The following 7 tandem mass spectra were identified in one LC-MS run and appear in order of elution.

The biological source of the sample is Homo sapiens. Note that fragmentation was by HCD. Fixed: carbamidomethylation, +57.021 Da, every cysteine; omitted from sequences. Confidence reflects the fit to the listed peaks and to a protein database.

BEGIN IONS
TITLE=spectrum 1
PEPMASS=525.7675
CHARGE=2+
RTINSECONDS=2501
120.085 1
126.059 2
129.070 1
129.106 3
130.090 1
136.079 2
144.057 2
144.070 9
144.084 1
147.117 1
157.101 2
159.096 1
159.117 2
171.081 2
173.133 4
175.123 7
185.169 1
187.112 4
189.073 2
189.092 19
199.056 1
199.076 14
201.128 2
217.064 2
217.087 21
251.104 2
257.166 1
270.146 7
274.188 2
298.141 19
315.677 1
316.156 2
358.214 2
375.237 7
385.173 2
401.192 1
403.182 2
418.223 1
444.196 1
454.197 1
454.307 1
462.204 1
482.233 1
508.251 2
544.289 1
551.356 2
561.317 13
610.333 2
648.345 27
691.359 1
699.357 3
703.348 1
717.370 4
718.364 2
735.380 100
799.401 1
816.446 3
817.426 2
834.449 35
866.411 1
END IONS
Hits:
#1 DTVSSWTVR	99%
Theoretical neutral mass: 1049.5142 Da; Taxon: Homo sapiens; Order taken from the database: D1-T2, V8-R9
Peak assignments:
mz,ion
274.188,y2
375.237,y3
561.317,y4
648.345,y5
735.380,y6
834.449,y7
403.182,b4
544.289,y4-NH3
717.370,y6-H2O
816.446,y7-H2O
817.426,y7-NH3
298.141,b3-H2O
385.173,b4-H2O

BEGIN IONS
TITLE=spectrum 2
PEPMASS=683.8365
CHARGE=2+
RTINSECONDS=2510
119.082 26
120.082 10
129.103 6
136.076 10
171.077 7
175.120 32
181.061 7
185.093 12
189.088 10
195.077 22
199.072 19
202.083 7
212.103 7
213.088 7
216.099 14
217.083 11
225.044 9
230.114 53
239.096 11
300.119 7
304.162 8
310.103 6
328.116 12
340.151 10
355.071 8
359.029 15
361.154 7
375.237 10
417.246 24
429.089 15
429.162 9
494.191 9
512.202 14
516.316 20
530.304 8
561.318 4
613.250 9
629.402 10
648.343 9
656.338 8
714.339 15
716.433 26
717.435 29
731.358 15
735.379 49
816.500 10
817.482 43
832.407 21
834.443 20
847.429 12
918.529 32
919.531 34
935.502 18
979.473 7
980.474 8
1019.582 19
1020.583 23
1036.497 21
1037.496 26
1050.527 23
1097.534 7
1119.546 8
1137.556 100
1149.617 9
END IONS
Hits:
#1 TQSDTVSSWTVR	99%
Theoretical neutral mass: 1365.6525 Da; Taxon: Homo sapiens; Order taken from the database: T1-Q2, T10-V11
Peak assignments:
mz,ion
175.120,y1
375.237,y3
561.318,y4
648.343,y5
735.379,y6
834.443,y7
935.502,y8
1050.527,y9
1137.556,y10
230.114,b2
1119.546,y10-H2O
212.103,b2-H2O
213.088,b2-NH3
300.119,b3-NH3
361.154,internal SSW

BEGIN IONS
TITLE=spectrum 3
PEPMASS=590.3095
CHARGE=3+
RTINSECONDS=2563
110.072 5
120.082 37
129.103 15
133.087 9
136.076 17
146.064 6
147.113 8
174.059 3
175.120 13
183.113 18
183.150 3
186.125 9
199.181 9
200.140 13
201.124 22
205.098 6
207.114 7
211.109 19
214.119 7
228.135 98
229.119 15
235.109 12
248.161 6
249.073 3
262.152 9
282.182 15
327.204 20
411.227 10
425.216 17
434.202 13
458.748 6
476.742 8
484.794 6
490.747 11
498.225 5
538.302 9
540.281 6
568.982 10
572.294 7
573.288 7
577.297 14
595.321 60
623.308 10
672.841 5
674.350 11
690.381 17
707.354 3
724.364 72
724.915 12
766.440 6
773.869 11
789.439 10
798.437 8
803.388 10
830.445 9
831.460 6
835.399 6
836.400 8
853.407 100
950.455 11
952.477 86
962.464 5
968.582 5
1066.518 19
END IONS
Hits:
#1 KWM(ox)KLNVEEGLYSR	99%
Theoretical neutral mass: 1767.8978 Da; Taxon: Homo sapiens; Order taken from the database: K1-L5
Peak assignments:
mz,ion
175.120,y1
262.152,y2
425.216,y3
538.302,y4
595.321,y5
724.364,y6
853.407,y7
952.477,y8
476.742,y8++
1066.518,y9
835.399,y7-H2O
573.288,b4-NH3
186.125,internal NV-CO
200.140,internal LN-CO
201.124,internal VE-CO
211.109,internal VE-H2O
214.119,internal NV
228.135,internal LN
229.119,internal VE
327.204,internal LNV
136.076,Y immonium

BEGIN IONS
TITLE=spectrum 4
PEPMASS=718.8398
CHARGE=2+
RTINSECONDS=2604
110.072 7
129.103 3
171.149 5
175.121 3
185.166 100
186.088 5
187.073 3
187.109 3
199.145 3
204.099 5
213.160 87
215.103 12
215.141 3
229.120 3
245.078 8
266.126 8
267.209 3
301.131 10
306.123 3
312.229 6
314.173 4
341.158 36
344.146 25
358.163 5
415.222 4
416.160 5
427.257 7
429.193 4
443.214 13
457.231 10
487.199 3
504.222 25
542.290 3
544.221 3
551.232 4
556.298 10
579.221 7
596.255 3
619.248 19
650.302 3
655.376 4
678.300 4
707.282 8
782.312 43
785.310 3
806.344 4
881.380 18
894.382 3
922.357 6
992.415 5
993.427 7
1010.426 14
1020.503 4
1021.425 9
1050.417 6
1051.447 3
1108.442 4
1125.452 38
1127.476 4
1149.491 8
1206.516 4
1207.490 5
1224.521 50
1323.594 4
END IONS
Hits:
#1 IVVDEVYDYHQG	99%
Theoretical neutral mass: 1435.6620 Da; Taxon: Homo sapiens; Order taken from the database: Q11-G12
Peak assignments:
mz,ion
204.099,y2
341.158,y3
504.222,y4
619.248,y5
782.312,y6
881.380,y7
1010.426,y8
1125.452,y9
1224.521,y10
1323.594,y11
213.160,b2
312.229,b3
427.257,b4
556.298,b5
186.088,y2-H2O
187.073,y2-NH3
487.199,y4-NH3
992.415,y8-H2O
1206.516,y10-H2O
1207.490,y10-NH3
185.166,a2
171.149,internal VV-CO
187.109,internal VD-CO
199.145,internal VV
215.103,internal VD
229.120,internal EV
245.078,internal DE
266.126,internal HQ
301.131,internal YH
314.173,internal VVD
344.146,internal VDE
416.160,internal DYH
443.214,internal VVDE
579.221,internal YDYH
110.072,H immonium

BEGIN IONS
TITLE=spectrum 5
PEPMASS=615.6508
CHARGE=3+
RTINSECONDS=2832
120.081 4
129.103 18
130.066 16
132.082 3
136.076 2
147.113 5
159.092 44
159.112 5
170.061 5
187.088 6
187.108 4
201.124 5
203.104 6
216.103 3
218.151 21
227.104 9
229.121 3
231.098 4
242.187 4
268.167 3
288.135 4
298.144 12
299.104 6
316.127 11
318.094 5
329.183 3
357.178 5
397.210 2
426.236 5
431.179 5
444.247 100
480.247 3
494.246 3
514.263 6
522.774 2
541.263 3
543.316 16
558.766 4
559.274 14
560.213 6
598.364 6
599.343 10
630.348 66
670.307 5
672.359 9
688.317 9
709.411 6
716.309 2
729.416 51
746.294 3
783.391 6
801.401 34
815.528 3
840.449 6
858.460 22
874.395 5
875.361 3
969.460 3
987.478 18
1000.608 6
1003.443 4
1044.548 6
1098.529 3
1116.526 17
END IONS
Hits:
#1 IKDSDLEWEVSVPEAK	99%
Theoretical neutral mass: 1843.9204 Da; Taxon: Homo sapiens; Order taken from the database: I1-K2, D3-S4, V12-E14
Peak assignments:
mz,ion
147.113,y1
218.151,y2
543.316,y5
630.348,y6
729.416,y7
858.460,y8
1044.548,y9
522.774,y9++
242.187,b2
444.247,b4
559.274,b5
672.359,b6
801.401,b7
987.478,b8
494.246,b8++
1116.526,b9
558.766,b9++
129.103,y1-H2O
201.124,y2-NH3
329.183,y3-H2O
840.449,y8-H2O
514.263,y9-NH3++
426.236,b4-H2O
541.263,b5-H2O
783.391,b7-H2O
159.112,internal VS-CO
187.108,internal VS
227.104,internal PE
229.121,internal DL
318.094,internal DSD
397.210,internal VPEA
431.179,internal DSDL
159.092,W immonium

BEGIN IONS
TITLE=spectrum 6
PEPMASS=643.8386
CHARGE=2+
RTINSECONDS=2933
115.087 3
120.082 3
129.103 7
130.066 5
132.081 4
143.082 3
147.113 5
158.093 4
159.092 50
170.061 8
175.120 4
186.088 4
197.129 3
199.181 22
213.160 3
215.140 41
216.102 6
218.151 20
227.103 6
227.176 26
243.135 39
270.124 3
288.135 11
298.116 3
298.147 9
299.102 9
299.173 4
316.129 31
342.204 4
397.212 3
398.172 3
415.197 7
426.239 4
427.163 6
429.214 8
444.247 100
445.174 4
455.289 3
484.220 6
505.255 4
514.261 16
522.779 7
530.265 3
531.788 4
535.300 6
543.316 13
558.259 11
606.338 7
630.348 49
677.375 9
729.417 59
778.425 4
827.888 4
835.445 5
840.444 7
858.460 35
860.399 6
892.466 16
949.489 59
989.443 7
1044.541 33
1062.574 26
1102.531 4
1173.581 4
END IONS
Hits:
#1 LEWEVSVPEAK	99%
Theoretical neutral mass: 1285.6554 Da; Taxon: Homo sapiens; Order taken from the database: P8-E9
Peak assignments:
mz,ion
147.113,y1
218.151,y2
444.247,y4
543.316,y5
630.348,y6
729.417,y7
858.460,y8
1044.541,y9
522.779,y9++
1173.581,y10
243.135,b2
429.214,b3
558.259,b4
129.103,y1-H2O
426.239,y4-H2O
840.444,y8-H2O
514.261,y9-NH3++
215.140,a2
530.265,a4
197.129,internal VP
227.103,internal PE
288.135,internal EW-CO
316.129,internal EW
397.212,internal VPEA
415.197,internal WEV
427.163,internal EWE-H2O
445.174,internal EWE
159.092,W immonium

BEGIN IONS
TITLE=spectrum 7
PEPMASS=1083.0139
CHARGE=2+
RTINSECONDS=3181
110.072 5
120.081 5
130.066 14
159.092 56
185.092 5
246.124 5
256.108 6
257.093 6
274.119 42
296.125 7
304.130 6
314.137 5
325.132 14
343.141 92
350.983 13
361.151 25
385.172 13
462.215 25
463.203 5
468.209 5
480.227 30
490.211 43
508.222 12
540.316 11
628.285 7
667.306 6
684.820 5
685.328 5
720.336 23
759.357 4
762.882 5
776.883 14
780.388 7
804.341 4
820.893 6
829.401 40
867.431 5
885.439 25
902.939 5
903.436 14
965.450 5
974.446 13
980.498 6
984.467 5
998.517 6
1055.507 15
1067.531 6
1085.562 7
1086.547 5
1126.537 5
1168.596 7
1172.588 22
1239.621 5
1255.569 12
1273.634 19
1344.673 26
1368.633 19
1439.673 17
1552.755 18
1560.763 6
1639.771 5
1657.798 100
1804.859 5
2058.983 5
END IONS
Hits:
#1 WSSFPSEATSSLSEEHLALS	99%
Theoretical neutral mass: 2163.9960 Da; Taxon: Homo sapiens; Order taken from the database: W1-S2, S6-E7, S13-E15, H16-S20
Peak assignments:
mz,ion
540.316,y5
885.439,y8
998.517,y9
1085.562,y10
1172.588,y11
1273.634,y12
1344.673,y13
1560.763,y15
1657.798,y16
829.401,y16++
1804.859,y17
902.939,y17++
274.119,b2
361.151,b3
508.222,b4
780.388,y7-H2O
867.431,y8-H2O
980.498,y9-H2O
1067.531,y10-H2O
1639.771,y16-H2O
256.108,b2-H2O
343.141,b3-H2O
490.211,b4-H2O
246.124,a2
480.227,a4
185.092,internal PS
296.125,internal PSE-H2O
314.137,internal PSE
385.172,internal PSEA
110.072,H immonium
120.081,F immonium
159.092,W immonium